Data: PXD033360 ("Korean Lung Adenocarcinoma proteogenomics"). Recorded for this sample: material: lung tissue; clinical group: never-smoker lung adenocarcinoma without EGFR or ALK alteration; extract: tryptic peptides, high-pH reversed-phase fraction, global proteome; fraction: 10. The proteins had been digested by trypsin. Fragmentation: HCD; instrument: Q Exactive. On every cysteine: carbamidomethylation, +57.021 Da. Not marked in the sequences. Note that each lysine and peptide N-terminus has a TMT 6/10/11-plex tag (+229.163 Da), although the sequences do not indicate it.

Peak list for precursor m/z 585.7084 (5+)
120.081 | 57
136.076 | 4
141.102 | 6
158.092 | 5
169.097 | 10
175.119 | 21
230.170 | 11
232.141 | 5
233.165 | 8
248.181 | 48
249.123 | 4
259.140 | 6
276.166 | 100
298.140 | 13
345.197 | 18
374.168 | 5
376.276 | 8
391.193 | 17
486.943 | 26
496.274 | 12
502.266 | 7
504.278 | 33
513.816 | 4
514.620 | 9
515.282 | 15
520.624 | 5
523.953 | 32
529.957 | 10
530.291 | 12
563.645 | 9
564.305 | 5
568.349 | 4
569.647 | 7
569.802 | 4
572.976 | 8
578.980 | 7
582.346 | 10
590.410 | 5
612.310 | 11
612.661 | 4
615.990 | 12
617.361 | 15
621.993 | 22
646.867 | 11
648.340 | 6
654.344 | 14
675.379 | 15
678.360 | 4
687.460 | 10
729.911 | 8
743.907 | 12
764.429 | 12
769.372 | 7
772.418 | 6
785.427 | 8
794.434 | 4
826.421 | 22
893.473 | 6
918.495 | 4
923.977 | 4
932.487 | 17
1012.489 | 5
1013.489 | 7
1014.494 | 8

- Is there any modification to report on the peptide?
  None to report.

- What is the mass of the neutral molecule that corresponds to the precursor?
  A neutral mass of 2923.506 Da follows from (m/z − 1.00728) × 5.

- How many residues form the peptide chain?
  24 amino acid residues.

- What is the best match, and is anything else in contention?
  VRVSGQGLHEGHTFEPAEFIIDTR, confident, 99%

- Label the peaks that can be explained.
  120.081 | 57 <immonium F>
136.076 | 4 <n/a>
141.102 | 6 <int(PA-CO)>
158.092 | 5 <y1-NH3>
169.097 | 10 <int(PA)>
175.119 | 21 <y1>
230.170 | 11 <tag ion>
232.141 | 5 <n/a>
233.165 | 8 <n/a>
248.181 | 48 <n/a>
249.123 | 4 <int(TF)>
259.140 | 6 <y2-NH3>
276.166 | 100 <y2>
298.140 | 13 <int(EPA)>
345.197 | 18 <n/a>
374.168 | 5 <y3-NH3>
376.276 | 8 <n/a>
391.193 | 17 <y3>
486.943 | 26 <n/a>
496.274 | 12 <b12+++>
502.266 | 7 <n/a>
504.278 | 33 <y4>
513.816 | 4 <b8++>
514.620 | 9 <n/a>
515.282 | 15 <n/a>
520.624 | 5 <n/a>
523.953 | 32 <n/a>
529.957 | 10 <b13+++>
530.291 | 12 <b13+++ isotope>
563.645 | 9 <n/a>
564.305 | 5 <n/a>
568.349 | 4 <n/a>
569.647 | 7 <n/a>
569.802 | 4 <n/a>
572.976 | 8 <n/a>
578.980 | 7 <b14+++>
582.346 | 10 <b9++>
590.410 | 5 <n/a>
612.310 | 11 <n/a>
612.661 | 4 <n/a>
615.990 | 12 <n/a>
617.361 | 15 <y5>
621.993 | 22 <b15+++>
646.867 | 11 <b10++>
648.340 | 6 <n/a>
654.344 | 14 <b16+++>
675.379 | 15 <b11++>
678.360 | 4 <n/a>
687.460 | 10 <n/a>
729.911 | 8 <n/a>
743.907 | 12 <b12++>
764.429 | 12 <y6>
769.372 | 7 <n/a>
772.418 | 6 <n/a>
785.427 | 8 <b13-H2O++>
794.434 | 4 <b13++>
826.421 | 22 <n/a>
893.473 | 6 <y7>
918.495 | 4 <n/a>
923.977 | 4 <b15-NH3++>
932.487 | 17 <b15++>
1012.489 | 5 <n/a>
1013.489 | 7 <n/a>
1014.494 | 8 <n/a>

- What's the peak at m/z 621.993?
  That's b15+++ at m/z 621.993, in other words the first 15 residues (VRVSGQGLHEGHTFE), charge 3+.